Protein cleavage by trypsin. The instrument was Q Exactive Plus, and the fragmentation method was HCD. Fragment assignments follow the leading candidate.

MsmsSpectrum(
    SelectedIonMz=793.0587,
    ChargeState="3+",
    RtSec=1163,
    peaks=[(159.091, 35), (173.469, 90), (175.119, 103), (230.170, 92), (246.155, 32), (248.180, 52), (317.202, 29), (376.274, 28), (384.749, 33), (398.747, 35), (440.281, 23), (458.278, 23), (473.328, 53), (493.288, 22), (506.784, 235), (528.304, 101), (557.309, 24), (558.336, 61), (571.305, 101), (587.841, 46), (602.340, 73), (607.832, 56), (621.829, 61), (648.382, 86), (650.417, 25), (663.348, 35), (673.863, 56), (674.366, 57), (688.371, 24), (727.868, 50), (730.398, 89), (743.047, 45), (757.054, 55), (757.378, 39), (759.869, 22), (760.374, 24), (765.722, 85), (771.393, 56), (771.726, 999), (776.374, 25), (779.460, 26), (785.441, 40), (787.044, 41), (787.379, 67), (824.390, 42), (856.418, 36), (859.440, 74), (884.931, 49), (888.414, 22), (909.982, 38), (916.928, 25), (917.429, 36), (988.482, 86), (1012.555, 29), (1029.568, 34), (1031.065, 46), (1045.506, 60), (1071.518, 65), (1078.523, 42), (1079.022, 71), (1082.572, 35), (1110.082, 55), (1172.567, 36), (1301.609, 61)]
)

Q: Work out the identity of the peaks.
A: 175.119: y1 | 246.155: y2 | 602.340: y5 | 730.398: y6 | 859.440: y7 | 988.482: y8 | 398.747: b5^2 | 1012.555: b7 | 506.784: b7^2 | 571.305: b8^2 | 621.829: b9^2 | 759.869: b11^2 | 824.390: b12^2 | 888.414: b13^2 | 916.928: b14^2 | 1071.518: y9-64 | 1172.567: y10-64 | 1301.609: y11-64 | 440.281: b2-17 | 650.417: b4-17 | 779.460: b5-17 | 771.726: parent-64^3 | 787.379: parent-17^3 | 159.091: imm W | 230.170: intact tag | 760.374: b11^2 M+1 | 917.429: b14^2 M+1

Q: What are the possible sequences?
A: (tmt)-ARPLETDETM(ox)EEQGWLAR [confident, 99%]

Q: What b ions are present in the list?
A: b5, b7, b8, b9, b11, b12, b13 and b14.